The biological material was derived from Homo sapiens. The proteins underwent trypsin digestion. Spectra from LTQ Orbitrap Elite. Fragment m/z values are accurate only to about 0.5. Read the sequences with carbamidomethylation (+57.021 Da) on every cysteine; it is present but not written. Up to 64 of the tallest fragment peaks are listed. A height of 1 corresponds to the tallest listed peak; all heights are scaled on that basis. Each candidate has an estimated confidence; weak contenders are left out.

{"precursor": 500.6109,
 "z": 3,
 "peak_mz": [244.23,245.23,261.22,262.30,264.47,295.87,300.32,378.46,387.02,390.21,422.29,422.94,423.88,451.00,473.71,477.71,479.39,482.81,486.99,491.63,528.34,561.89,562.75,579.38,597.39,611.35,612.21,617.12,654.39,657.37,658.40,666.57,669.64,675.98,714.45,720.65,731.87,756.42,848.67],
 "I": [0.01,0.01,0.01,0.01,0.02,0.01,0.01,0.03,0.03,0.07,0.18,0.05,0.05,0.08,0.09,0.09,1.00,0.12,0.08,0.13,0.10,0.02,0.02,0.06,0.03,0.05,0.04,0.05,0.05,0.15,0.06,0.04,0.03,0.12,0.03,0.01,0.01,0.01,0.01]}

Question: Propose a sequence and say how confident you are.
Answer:
1) R[+6.0201]HVEEGK[+4.0251]M[+15.9949]EVQK[+4.0251]	very strong

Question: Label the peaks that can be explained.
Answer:
y3: 378.46
y5: 654.39
y7(2+): 422.29
y8(2+): 486.99
y11(2+): 669.64
b4: 528.34
b5: 657.37
b6: 714.45
b7(2+): 423.88
b9(2+): 561.89
b10(2+): 611.35
b11(3+): 451.00
y8-H2O(2+): 477.71
b11-H2O(2+): 666.57
b5 isotope: 658.40

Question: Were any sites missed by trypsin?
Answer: No missed cleavages.